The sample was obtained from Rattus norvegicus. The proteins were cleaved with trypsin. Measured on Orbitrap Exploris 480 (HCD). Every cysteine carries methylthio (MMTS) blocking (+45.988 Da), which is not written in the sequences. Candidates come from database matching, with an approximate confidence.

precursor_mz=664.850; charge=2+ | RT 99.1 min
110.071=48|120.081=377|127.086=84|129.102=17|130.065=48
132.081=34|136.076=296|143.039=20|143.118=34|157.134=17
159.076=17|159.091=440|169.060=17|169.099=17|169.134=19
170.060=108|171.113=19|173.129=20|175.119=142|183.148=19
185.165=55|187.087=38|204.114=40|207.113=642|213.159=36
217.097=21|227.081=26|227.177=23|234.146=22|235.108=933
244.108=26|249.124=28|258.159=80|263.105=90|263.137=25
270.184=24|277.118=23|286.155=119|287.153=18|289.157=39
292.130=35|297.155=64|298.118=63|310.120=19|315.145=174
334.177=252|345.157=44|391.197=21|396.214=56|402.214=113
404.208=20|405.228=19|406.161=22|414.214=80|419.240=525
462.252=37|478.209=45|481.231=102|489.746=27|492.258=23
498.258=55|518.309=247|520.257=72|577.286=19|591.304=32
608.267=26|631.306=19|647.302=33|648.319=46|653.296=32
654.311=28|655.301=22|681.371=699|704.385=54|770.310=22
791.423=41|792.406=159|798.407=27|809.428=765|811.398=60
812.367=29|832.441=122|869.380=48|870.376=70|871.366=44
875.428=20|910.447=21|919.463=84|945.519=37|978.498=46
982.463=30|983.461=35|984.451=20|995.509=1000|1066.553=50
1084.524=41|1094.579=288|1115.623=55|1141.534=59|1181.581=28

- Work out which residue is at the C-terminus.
  R (arginine).

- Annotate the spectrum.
  175.119: y1 +R | 419.240: y3 +PF | 518.309: y4 +V | 681.371: y5 +Y | 809.428: y6 +Q | 995.509: y7 +W | 498.258: y7²⁺ | 1094.579: y8 +V | 235.108: b2 +AY | 334.177: b3 +V | 520.257: b4 +W | 648.319: b5 +Q | 910.447: b7 +YV | 402.214: y3-NH3 | 792.406: y6-NH3 | 489.746: y7-NH3²⁺ | 217.097: b2-H2O | 207.113: a2 | 492.258: a4 | 258.159: internal-VW-CO | 263.137: internal-YV | 286.155: internal-VW | 287.153: internal-WQ-CO | 292.130: internal-QY | 315.145: internal-WQ | 391.197: internal-QYV | 414.214: internal-VWQ | 478.209: internal-WQY | 120.081: imm F | 136.076: imm Y | 159.091: imm W

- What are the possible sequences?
  AYVWQYVPFR (confidence 90%)

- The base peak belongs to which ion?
  You are looking at y7 at m/z 995.509, which corresponds to the last 7 residues (WQYVPFR), charge 1+.

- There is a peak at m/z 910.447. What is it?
  That's b7 at m/z 910.447, in other words the first 7 residues (AYVWQYV), charge 1+.